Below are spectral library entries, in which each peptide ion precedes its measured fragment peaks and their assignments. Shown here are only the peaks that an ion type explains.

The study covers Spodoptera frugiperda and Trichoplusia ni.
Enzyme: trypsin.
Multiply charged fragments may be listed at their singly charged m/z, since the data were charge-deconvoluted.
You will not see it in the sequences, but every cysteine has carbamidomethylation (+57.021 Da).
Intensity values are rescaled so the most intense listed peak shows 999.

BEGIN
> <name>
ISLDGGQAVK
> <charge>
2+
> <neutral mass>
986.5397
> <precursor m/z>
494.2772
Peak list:
    129.10 : 26 (y1-H2O+)
    130.09 : 17 (y1-NH3+)
    147.11 : 61 (y1+)
    173.13 : 289 (a2+)
    183.11 : 36 (b2-H2O+)
    201.12 : 250 (b2+)
    229.12 : 23 (int. LD)
    243.11 : 17 (int. GGQ)
    246.18 : 30 (y2+)
    296.20 : 40 (b3-H2O+)
    314.15 : 34 (int. GGQA)
    316.15 : 29 (int. SLD)
    317.22 : 61 (y3+)
    358.14 : 29 (int. DGGQ)
    445.28 : 15 (y4+)
    502.30 : 36 (y5+)
    559.32 : 333 (y6+)
    656.34 : 19 (y7-H2O+)
    657.33 : 15 (y7-NH3+)
    674.35 : 624 (y7+)
    769.42 : 14 (y8-H2O+)
    787.43 : 627 (y8+)
    856.45 : 89 (y9-H2O+)
    874.46 : 999 (y9+)
END
Chance of being right: 99%

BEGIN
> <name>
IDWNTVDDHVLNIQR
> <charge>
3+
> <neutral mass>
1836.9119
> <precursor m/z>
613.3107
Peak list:
    159.09 : 586 (Imm-W)
    175.12 : 87 (y1+)
    201.12 : 380 (a2+)
    229.12 : 441 (b2+)
    274.12 : 128 (int. DW-CO)
    298.14 : 113 (int. TVD-H2O)
    302.11 : 139 (int. DW)
    303.18 : 79 (y2+)
    316.15 : 105 (int. TVD)
    530.31 : 365 (y4+)
    643.39 : 764 (y5+)
    703.36 : 114 (y12-H2O++)
    703.86 : 230 (y12-NH3++)
    742.46 : 457 (y6+)
    879.52 : 523 (y7+)
    994.54 : 415 (y8+)
    1109.57 : 999 (y9+)
    1208.64 : 552 (y10+)
    1309.69 : 811 (y11+)
    1423.73 : 857 (y12+)
    1592.79 : 596 (y13-NH3+)
    1609.81 : 727 (y13+)
    1707.81 : 339 (y14-NH3+)
    1724.84 : 851 (y14+)
END
Chance of being right: 99%

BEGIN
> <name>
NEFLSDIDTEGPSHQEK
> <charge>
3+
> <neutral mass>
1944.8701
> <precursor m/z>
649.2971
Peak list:
    120.08 : 333 (Imm-F)
    129.10 : 125 (y1-H2O+)
    201.12 : 144 (int. LS)
    216.10 : 471 (a2+)
    226.08 : 230 (b2-H2O+)
    229.12 : 52 (int. DI)
    233.16 : 261 (int. FL-CO)
    244.09 : 556 (b2+)
    261.16 : 95 (int. FL)
    298.14 : 102 (int. LSD-H2O)
    316.15 : 138 (int. LSD)
    374.14 : 92 (b3-NH3+)
    391.16 : 430 (b3+)
    404.21 : 46 (y3+)
    431.18 : 105 (int. SDID)
    463.22 : 49 (int. FLSD)
    506.74 : 59 (y9++)
    541.27 : 59 (y4+)
    564.25 : 53 (y10++)
    678.30 : 48 (y12++)
    712.82 : 128 (y13-H2O++)
    725.36 : 377 (y6+)
    782.38 : 999 (y7+)
    851.90 : 120 (y15++)
    893.41 : 95 (y8-H2O+)
    911.42 : 296 (y8+)
    1012.47 : 398 (y9+)
    1109.49 : 112 (y10-H2O+)
    1127.50 : 821 (y10+)
    1240.58 : 145 (y11+)
    1355.60 : 86 (y12+)
    1442.64 : 962 (y13+)
    1555.73 : 342 (y14+)
END
Chance of being right: 99%